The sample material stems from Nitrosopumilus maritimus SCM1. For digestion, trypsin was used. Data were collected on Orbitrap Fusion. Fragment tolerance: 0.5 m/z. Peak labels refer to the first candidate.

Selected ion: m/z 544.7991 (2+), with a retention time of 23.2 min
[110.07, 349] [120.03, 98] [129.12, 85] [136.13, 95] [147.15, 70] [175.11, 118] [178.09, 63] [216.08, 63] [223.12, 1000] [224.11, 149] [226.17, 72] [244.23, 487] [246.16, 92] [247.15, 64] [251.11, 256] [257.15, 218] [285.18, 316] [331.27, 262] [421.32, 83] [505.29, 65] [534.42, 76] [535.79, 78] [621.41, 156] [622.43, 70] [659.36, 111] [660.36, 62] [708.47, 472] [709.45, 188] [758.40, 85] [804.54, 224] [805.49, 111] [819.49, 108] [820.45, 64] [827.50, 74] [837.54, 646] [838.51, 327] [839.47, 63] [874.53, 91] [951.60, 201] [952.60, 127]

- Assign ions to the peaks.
  147.15 is y1; 244.23 is y2; 331.27 is y3; 804.54 is y7; 951.60 is y8; 285.18 is b2; 659.36 is b5; 758.40 is b6; 129.12 is y1-H2O; 226.17 is y2-H2O; 827.50 is b7-H2O; 257.15 is a2; 535.79 is precursor-H2O(2+); 120.03 is imm F; 660.36 is b5 M+1; 805.49 is y7 M+1; 952.60 is y8 M+1

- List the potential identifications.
  1. HFNFIVSPK: 99%

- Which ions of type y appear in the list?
  y1, y2, y3, y7 and y8.